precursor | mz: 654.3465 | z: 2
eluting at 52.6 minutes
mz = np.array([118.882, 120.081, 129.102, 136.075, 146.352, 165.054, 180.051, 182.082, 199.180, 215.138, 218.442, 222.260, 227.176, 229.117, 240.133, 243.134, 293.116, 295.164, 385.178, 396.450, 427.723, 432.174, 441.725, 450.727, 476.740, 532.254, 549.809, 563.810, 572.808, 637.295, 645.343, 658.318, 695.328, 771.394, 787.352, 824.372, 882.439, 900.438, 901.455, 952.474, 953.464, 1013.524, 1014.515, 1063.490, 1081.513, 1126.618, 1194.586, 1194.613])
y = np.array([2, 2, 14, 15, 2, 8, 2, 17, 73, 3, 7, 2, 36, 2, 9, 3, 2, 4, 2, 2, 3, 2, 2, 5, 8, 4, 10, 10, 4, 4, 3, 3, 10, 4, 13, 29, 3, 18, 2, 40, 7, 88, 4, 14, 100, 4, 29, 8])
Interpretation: LLEKEREDLY
ID confidence: 99%
Mods: none
Formula: C58H94N14O20
Monoisotopic mass: 1306.6769 Da
Matched intensity: 74%
Backbone bonds with an ion: 7 of 9
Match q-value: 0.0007
Species: Homo sapiens
Residues whose order the peaks leave open: R6-D8
What each peak is:
ion	m/z
y8	1081.51
b8	1013.52
a2	199.18
y7	952.47
b2	227.18
y6	824.37
y1	182.08
immonium Y	136.08
y8-H2O	1063.49
y5	695.33
b9++	563.81
y7++	476.74
y9	1194.61
y8-H2O++	532.25
y2	295.16
b9	1126.62
internal LE	243.13
parent-H2O++	645.34
internal LE-CO	215.14
internal DL	229.12

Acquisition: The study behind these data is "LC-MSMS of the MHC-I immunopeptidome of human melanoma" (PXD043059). Sample from Homo sapiens. The analysis was done without digesting the sample with a protease. Instrument of acquisition: orbitrap.